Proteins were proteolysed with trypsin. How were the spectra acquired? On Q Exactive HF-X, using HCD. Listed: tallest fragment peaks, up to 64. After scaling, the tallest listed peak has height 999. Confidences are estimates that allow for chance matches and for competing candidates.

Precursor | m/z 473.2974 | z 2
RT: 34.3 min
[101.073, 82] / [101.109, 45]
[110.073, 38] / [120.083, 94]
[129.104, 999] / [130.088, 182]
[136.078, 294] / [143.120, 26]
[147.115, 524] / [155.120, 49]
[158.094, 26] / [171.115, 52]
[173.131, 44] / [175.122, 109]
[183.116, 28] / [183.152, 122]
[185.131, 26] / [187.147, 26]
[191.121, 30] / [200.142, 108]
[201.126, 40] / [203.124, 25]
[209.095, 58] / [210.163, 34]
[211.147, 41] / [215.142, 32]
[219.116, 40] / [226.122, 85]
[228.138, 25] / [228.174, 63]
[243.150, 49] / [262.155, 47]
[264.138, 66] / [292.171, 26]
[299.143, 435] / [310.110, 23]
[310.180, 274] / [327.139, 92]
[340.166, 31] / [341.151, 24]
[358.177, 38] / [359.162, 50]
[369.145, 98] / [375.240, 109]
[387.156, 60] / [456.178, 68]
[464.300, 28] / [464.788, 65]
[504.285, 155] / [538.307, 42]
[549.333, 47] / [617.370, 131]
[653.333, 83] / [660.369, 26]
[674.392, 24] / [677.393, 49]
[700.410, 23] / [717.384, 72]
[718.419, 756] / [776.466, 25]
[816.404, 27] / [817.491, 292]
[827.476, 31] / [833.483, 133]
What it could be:
* KVTLESLR (0.99)
Modified residues: none
Formula: C41H76N12O13
Share of listed intensity explained: 27%
Bonds covered: 6 of 7
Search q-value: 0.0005
Observed mass: 944.580 Da
Peak identities:
101.109 a1
158.094 y1-NH3
175.122 y1
210.163 b2-H2O
211.147 b2-NH3
228.174 b2
375.240 y3
464.788 p-NH3^2
504.285 y4
617.370 y5
700.410 y6-H2O
718.419 y6
817.491 y7
Probable second peptide in the scan: IGVQTTSLK (2+), giving y1 147.115, b2 171.115, y5 549.333, y6 677.393, y7 776.466, y8 833.483